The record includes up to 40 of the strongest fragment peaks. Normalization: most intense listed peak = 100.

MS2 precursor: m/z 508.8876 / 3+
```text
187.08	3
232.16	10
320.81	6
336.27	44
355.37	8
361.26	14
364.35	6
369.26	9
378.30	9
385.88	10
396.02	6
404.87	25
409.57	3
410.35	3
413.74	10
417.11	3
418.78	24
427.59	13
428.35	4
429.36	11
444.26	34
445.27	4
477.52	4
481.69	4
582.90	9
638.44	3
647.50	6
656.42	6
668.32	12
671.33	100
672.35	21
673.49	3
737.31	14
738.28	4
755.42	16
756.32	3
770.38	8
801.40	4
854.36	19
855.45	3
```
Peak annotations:
m/z 671.33: y5
m/z 336.27: y5^2+
m/z 418.78: b8-H2O^2+
m/z 672.35: y5 M+1
m/z 854.36: b8
m/z 755.42: b7
m/z 737.31: b7-H2O
m/z 361.26: y3
m/z 427.59: b8^2+
m/z 668.32: b6
m/z 429.36: y7^2+
m/z 232.16: y2
m/z 385.88: y6^2+
m/z 369.26: b7-H2O^2+
m/z 378.30: b7^2+
m/z 582.90: b10^2+
m/z 770.38: y6
m/z 647.50: b11^2+
m/z 638.44: b11-H2O^2+
m/z 855.45: b8 M+1
m/z 756.32: b7 M+1
Candidate: M[+15.9949]KDGGYSVYM[+15.9949]EGR
Confidence: 90%
Molecular formula: C63H97N17O23S2
Monoisotopic mass: 1523.6385 Da
Precursor mass error: +1.6 ppm
Intensity explained: 72%
Bond coverage: 5 of 12
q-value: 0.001

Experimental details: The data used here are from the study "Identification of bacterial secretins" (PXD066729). Sample conditions: organism: Myxococcus xanthus; strain: DK1622; material: cell envelope. Protease: trypsin. Spectra were acquired by CID fragmentation; the instrument was LTQ Orbitrap Elite. Fragment tolerance: 0.5 m/z.